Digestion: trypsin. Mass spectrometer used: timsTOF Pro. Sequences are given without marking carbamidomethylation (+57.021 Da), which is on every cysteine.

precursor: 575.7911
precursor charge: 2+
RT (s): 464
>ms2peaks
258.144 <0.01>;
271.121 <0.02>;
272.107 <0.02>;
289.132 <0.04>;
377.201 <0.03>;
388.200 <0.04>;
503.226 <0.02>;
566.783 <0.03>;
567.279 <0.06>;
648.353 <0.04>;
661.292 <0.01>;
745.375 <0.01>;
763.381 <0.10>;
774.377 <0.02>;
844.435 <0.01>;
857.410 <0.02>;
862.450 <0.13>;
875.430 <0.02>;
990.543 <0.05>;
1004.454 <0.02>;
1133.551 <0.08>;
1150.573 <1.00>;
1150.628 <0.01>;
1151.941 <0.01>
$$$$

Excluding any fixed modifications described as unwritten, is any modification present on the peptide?
None.

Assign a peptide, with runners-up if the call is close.
* CKVDGTLTEK 99%

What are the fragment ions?
precursor (1150.57); y8 (862.45); y7 (763.38); precursor-17^2 (567.28); y9 (990.54); y6 (648.35); b3 (388.20); b2 (289.13); y3 (377.20); precursor-18^2 (566.78); b8-18 (857.41); b4 (503.23); b2-17 (272.11); b8 (875.43); b2-18 (271.12); b7 (774.38); y2-18 (258.14); b6 (661.29); y7-18 (745.38); y8-18 (844.44)

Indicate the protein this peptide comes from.
Type II secretion system protein E (Amuc_1586, B2ULL9), residues 438 to 447.

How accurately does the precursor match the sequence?
Against the calculated m/z of 575.7923, the error is -2.0 ppm.